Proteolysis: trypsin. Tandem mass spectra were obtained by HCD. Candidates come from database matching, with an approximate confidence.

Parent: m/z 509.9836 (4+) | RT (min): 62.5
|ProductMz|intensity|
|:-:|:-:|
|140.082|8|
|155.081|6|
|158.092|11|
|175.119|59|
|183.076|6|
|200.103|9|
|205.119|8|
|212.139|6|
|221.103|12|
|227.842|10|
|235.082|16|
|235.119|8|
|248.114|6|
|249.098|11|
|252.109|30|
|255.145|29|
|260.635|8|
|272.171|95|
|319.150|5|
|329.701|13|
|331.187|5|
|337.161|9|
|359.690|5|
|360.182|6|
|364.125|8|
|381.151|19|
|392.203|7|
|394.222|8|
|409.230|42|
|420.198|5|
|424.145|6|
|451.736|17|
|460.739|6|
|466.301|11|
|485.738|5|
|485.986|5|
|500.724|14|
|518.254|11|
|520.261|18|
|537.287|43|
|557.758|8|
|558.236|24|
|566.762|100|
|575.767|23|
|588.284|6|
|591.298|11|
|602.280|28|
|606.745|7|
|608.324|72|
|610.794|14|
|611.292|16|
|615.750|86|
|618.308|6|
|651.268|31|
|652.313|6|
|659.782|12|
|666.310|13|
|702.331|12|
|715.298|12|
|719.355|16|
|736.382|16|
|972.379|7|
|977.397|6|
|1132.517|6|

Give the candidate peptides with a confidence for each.
[TMTpro]-ARGS[Phospho]EDDDAQAQHPR - very strong

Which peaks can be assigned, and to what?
{"566.76": "b8-H3PO4++", "272.17": "y2", "615.75": "b8++", "608.32": "y5", "175.12": "y1", "537.29": "y4", "409.23": "y3", "651.27": "b9++", "255.15": "y2-NH3", "602.28": "b9-H3PO4++", "558.24": "b7++", "520.26": "y4-NH3", "451.74": "b6-H3PO4++", "719.36": "y6-NH3", "736.38": "y6", "500.72": "b6++", "666.31": "b10-H3PO4++", "329.70": "b4-H3PO4++", "715.30": "b10++", "591.30": "y5-NH3", "158.09": "y1-NH3", "337.16": "internal AQH", "200.10": "internal AQ", "235.12": "internal HP", "205.12": "y3++", "394.22": "b5-H3PO4++", "260.64": "y4-NH3++", "606.75": "b8-H2O++", "392.20": "y3-NH3", "360.18": "y6-NH3++", "1132.52": "b8-H3PO4"}

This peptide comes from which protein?
Ankyrin repeat domain-containing protein 11 (ANKRD11, Q6UB99), residues 2371 to 2385.

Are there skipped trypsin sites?
1 missed: after R2.

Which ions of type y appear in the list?
y1, y2, y3, y4, y5 and y6.

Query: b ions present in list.
b6, b7, b8, b9 and b10.